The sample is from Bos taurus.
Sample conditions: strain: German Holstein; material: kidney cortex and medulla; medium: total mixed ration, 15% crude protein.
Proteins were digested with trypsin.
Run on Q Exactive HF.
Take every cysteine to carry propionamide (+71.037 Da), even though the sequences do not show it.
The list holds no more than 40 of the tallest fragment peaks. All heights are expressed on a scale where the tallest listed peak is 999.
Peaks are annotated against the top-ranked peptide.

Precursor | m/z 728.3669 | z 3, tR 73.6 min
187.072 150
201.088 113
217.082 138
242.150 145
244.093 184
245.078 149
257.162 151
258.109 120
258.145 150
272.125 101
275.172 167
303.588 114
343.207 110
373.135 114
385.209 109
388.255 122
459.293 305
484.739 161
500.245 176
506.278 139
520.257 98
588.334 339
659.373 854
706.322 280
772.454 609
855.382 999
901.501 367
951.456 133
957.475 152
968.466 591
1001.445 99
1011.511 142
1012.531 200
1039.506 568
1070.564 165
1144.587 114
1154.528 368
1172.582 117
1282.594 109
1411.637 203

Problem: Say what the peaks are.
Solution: y2 at 275.172 | y3 at 388.255 | y4 at 459.293 | y5 at 588.334 | y6 at 659.373 | y7 at 772.454 | y8 at 901.501 | y10 at 1144.587 | b2 at 245.078 | b4 at 500.245 | b7 at 855.382 | b8 at 968.466 | b8(2+) at 484.739 | b9 at 1039.506 | b9(2+) at 520.257 | b10 at 1154.528 | b11 at 1282.594 | b12 at 1411.637 | b12(2+) at 706.322 | y2-H2O at 257.162 | y2-NH3 at 258.145 | y9-NH3 at 1012.531 | y9-H2O(2+) at 506.278 | a2 at 217.082 | a9 at 1011.511 | AD internal at 187.072 | AE internal at 201.088 | LQ internal at 242.150 | DQ internal at 244.093 | QE internal at 258.109 | AEA internal at 272.125 | DQE internal at 373.135 | LAEA internal at 385.209

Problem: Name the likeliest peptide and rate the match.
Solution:
#1 DEVRPEEIADQELAEALQK: 0.99

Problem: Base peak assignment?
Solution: The identity of the m/z 855.382 peak is b7: the first 7 residues (DEVRPEE), charge 1+.

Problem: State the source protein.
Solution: DNA damage inducible 1 homolog 2 (DDI2, G3MYQ6), residues 371 to 389.

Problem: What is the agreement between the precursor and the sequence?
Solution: Theory gives m/z 728.3657; the error is then +1.6 ppm.

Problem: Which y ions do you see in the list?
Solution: y2, y3, y4, y5, y6, y7, y8 and y10.